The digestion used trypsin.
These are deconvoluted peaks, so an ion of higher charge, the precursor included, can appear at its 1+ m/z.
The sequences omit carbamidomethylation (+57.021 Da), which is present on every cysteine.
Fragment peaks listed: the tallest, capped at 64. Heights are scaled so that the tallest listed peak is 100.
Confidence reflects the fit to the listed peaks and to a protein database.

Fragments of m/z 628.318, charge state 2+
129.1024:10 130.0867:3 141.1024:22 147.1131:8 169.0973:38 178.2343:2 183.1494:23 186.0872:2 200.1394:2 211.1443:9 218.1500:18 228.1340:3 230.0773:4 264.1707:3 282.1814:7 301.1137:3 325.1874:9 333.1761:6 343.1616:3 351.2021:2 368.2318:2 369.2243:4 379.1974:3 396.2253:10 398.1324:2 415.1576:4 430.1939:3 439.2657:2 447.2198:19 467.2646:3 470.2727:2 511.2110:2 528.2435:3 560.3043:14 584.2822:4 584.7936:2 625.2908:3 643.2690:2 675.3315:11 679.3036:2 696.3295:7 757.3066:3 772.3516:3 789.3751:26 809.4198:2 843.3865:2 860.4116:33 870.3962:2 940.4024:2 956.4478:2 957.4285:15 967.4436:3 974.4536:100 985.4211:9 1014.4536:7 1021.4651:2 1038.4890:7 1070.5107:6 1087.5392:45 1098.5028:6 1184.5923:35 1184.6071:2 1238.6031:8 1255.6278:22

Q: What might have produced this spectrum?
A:
* APINANDINDAK	99%

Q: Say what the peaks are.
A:
* 129.1024 = y1-18
* 130.0867 = y1-17
* 141.1024 = a2
* 147.1131 = y1
* 169.0973 = b2
* 183.1494 = internal PI-28
* 186.0872 = internal NA
* 200.1394 = y2-18
* 211.1443 = internal PI
* 218.1500 = y2
* 228.1340 = internal IN
* 230.0773 = internal ND
* 264.1707 = b3-18
* 282.1814 = b3
* 301.1137 = internal AND
* 325.1874 = internal PIN
* 333.1761 = y3
* 343.1616 = internal NDI
* 368.2318 = a4
* 379.1974 = b4-17
* 396.2253 = b4
* 415.1576 = internal NAND
* 430.1939 = y4-17
* 439.2657 = a5
* 447.2198 = y4
* 467.2646 = b5
* 560.3043 = y5
* 584.2822 = y11-17^2
* 625.2908 = internal PINAND
* 675.3315 = y6
* 679.3036 = b7-17
* 696.3295 = b7
* 772.3516 = y7-17
* 789.3751 = y7
* 809.4198 = b8
* 843.3865 = y8-17
* 860.4116 = y8
* 956.4478 = y9-18
* 957.4285 = y9-17
* 974.4536 = y9
* 1021.4651 = b10-17
* 1038.4890 = b10
* 1070.5107 = y10-17
* 1087.5392 = y10
* 1184.5923 = y11
* 1255.6278 = precursor